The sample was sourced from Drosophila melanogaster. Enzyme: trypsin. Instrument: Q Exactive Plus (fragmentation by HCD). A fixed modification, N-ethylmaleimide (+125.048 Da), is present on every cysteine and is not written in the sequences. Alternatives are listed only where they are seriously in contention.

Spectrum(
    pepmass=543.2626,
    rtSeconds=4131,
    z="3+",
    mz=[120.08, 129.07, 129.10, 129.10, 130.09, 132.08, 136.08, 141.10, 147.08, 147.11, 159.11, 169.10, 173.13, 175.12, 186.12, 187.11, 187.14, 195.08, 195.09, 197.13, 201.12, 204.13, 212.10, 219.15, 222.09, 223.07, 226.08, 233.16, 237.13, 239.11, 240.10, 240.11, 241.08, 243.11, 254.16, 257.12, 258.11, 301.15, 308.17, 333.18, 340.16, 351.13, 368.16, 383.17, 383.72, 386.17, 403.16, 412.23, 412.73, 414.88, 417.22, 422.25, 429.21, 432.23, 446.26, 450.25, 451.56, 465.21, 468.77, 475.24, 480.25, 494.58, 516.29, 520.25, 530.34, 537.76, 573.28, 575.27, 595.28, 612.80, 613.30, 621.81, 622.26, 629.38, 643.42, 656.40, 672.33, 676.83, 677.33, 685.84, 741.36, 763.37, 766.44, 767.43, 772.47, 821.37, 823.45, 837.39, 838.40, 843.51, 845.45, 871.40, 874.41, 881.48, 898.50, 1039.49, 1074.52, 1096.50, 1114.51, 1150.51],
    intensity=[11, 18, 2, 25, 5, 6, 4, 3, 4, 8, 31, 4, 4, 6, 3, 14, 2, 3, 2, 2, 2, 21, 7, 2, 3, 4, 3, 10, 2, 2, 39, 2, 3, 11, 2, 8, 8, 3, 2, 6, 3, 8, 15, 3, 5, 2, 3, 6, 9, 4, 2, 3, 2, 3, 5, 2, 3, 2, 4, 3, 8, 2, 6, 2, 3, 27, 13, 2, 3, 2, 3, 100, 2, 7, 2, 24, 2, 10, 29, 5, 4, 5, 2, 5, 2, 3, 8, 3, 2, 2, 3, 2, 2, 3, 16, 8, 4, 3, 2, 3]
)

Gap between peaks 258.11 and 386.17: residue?
Here the gap is 128.06, a match for glutamine (Q) with its residue mass of 128.06.

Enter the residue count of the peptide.
Number of residues: 14.

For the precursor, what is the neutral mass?
Subtract 1.00728 from the m/z and multiply the result by 3: 1626.766 Da.

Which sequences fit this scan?
EQQPAPRPEDFEGK
Reliability: high, 99%

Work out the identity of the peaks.
ion	m/z
y1	147.11
y2	204.13
y3	333.18
y4	480.25
y5	595.28
y7	821.37
y9	1074.52
y9 2+	537.76
y10 2+	573.28
y11 2+	621.81
y11 3+	414.88
y12 2+	685.84
b2	258.11
b3	386.17
y1-H2O	129.10
y1-NH3	130.09
y2-H2O	186.12
y2-NH3	187.11
y11-H2O 2+	612.80
y11-NH3 2+	613.30
y12-H2O 2+	676.83
y12-NH3 2+	677.33
y13-NH3 2+	741.36
b2-H2O	240.10
b2-NH3	241.08
b3-H2O	368.16
b4-H2O	465.21
internal PA-CO	141.10
internal PA	169.10
internal PR	254.16
internal QQ	257.12
internal PAPR	422.25
F immonium	120.08